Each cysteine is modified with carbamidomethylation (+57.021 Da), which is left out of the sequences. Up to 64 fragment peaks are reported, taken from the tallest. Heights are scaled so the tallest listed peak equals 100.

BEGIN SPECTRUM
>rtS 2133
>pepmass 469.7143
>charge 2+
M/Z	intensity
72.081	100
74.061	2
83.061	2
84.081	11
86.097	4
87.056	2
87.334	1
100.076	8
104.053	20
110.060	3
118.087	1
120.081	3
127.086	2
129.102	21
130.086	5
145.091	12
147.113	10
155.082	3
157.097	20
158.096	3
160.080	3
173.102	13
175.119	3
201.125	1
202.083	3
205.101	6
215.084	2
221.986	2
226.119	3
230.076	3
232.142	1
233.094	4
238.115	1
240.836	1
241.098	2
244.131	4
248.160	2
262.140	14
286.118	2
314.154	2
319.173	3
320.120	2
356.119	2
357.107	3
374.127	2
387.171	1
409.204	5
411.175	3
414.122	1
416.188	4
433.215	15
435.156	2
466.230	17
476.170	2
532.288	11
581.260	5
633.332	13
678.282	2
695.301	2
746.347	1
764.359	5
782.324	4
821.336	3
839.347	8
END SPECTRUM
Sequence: VGSNDGFDK
Confidence: secure
Modified residues: none; Chemical formula: C39H59N11O16; Precursor mass error: -0.1 ppm; Observed mass: 937.414 Da
Ion assignments:
147.113 y1
262.140 y2
409.204 y3
466.230 y4
581.260 y5
695.301 y6
782.324 y7
839.347 y8
157.097 b2
244.131 b3
130.086 y1-NH3
678.282 y6-NH3
821.336 y8-H2O
411.175 y8-H2O++
226.119 b3-H2O
129.102 a2
202.083 SN internal
230.076 ND internal
72.081 imm V
84.081 imm K-NH3
87.056 imm N
120.081 imm F
Probable second peptide in the scan: ATMTVNSGR (2+), giving y1 175.119, y2 232.142, y3 319.173, y4 433.215, y5 532.288, y6 633.332

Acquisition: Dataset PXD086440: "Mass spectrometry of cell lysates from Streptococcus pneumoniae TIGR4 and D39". The study's record names Streptococcus pneumoniae TIGR4 and Streptococcus pneumoniae D39. Proteins were cut into peptides with trypsin. Spectra from Q Exactive HF.